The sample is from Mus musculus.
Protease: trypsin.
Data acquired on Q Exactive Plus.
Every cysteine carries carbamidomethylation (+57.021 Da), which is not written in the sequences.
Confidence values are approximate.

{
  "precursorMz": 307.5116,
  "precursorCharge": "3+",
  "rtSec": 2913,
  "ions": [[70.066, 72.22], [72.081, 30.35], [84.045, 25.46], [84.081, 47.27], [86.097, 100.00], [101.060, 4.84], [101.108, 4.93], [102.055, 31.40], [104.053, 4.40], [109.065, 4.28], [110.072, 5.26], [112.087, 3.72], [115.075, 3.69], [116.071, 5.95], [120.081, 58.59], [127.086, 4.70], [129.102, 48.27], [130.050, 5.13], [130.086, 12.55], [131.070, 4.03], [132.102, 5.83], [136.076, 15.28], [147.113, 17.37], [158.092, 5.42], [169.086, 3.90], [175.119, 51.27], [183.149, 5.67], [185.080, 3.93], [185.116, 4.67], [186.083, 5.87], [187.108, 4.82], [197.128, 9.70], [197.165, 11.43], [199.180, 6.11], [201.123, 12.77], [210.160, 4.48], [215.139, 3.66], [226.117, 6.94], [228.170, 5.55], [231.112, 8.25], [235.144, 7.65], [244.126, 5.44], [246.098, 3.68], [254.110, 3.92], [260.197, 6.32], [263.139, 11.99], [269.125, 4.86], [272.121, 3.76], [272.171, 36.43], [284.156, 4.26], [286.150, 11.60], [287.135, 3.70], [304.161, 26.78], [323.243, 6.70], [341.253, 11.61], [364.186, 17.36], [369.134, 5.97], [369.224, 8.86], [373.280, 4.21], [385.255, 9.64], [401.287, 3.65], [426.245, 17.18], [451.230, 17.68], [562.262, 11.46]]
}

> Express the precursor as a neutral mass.
First m/z − 1.00728, then × 3: 919.513 Da.

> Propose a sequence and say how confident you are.
KVLEFER
Conf.: good

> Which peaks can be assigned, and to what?
- imm(L/I), 86.097
- imm(F), 120.081
- y1, 175.119
- imm(K-NH3), 84.081
- imm(E), 102.055
- imm(V), 72.081
- y2, 304.161
- imm(E-H2O), 84.045
- y3, 451.230
- b3, 341.253
- y2-H2O, 286.150
- y4-H2O, 562.262
- y3(2+), 226.117
- b3-H2O, 323.243
- b2, 228.170
- y1-NH3, 158.092
- a1, 101.108
- b2-H2O, 210.160
- imm(R-NH3), 112.087
- y2-NH3, 287.135